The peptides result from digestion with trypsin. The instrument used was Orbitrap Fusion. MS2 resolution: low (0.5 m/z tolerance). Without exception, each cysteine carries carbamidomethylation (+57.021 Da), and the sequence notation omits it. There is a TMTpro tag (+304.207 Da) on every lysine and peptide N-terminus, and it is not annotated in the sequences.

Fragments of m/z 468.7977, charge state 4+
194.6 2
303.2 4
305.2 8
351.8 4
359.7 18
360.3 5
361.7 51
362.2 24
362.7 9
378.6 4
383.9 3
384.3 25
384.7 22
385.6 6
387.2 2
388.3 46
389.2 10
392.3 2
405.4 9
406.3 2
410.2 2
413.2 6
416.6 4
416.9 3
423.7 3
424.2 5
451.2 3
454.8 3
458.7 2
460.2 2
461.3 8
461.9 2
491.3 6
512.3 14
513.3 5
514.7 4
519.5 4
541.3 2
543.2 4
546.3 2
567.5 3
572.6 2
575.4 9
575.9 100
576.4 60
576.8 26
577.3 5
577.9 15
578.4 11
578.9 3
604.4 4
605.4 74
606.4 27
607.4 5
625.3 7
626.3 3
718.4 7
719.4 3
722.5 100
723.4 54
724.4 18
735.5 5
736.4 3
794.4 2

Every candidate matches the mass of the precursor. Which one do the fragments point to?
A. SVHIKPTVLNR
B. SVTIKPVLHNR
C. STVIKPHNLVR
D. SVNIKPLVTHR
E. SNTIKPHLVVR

D, that is, SVNIKPLVTHR.

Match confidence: firm
Interpreted peaks: 359.7: b4^2; 361.7: y6^2; 392.3: b1; 413.2: y3; 491.3: b2; 512.3: y4; 513.3: y4 M+1; 575.9: b5^2; 578.4: y7^2; 605.4: b3; 606.4: b3 M+1; 625.3: y5; 626.3: y5 M+1; 718.4: b4; 719.4: b4 M+1; 722.5: y6; 723.4: y6 M+1